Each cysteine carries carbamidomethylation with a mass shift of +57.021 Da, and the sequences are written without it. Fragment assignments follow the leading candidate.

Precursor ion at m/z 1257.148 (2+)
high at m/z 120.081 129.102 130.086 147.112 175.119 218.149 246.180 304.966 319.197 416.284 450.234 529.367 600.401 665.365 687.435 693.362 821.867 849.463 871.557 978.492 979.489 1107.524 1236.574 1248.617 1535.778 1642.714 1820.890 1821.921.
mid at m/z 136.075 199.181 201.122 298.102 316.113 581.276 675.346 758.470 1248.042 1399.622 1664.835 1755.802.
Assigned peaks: y1-H2O at 129.102; y1-NH3 at 130.086; imm Y at 136.075; y1 at 147.112; a2 at 199.181; y2 at 246.180; y4 at 416.284; y5 at 529.367; y6 at 600.401; a6 at 665.365; b6-H2O at 675.346; y7 at 687.435; b6 at 693.362; y8 at 758.470; b14++ at 821.867; b8 at 849.463; y9 at 871.557; b9 at 978.492; y18++ at 979.489; b10 at 1107.524; b11 at 1236.574; precursor-NH3++ at 1248.617; b12 at 1399.622; y14 at 1535.778; b14 at 1642.714; y15 at 1664.835; b15 at 1755.802; y17 at 1820.890
Candidates, best first:
* ILQNSHGVEEEYQDLASALGLVK (confidence 0.90)
Modifications: none | Elemental formula: C110H177N29O38 | Calculated mass: 2512.2809 Da | Explained intensity: 76% | Measured neutral mass: 2512.281 Da | Residues the ladder does not order: I1-S5, G7-V8, Q13-D14, G20-L21

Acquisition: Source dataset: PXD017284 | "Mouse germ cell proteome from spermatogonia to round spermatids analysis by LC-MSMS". The sample was sourced from Mus musculus. Sample conditions: material: male germ cells; fraction: fraction 2. Enzymatic digestion was performed using trypsin. Data were collected with HCD fragmentation on Q Exactive HF.